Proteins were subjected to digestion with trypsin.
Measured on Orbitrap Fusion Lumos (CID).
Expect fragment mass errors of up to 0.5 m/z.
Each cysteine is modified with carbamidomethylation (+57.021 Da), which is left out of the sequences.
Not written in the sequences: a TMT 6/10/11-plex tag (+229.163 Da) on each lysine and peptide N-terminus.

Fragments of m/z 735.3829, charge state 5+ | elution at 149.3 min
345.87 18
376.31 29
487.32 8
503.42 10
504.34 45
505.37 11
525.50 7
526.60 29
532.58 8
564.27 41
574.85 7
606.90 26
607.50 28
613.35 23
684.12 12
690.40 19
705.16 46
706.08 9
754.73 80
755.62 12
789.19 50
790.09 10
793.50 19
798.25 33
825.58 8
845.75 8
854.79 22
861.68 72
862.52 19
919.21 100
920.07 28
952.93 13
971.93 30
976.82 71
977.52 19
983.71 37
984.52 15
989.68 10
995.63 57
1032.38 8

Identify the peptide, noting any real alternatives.
SFIKDYPVVSIEDPFDQDDWGAWQK - 0.99

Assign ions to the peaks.
y3++: 345.87
y1: 376.31
y2-NH3: 487.32
y2: 504.34
y2 M+1: 505.37
b5++: 525.50
b6++: 606.90
y3: 690.40
b8++: 705.16
b9++: 754.73
b10++: 798.25
b11++: 854.79
y12++: 861.68
b12++ or y13++: 919.21
b13++: 976.82
y14++: 983.71

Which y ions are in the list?
y1, y2, y3, y12 and y14.

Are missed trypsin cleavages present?
It contains 1, located after K4.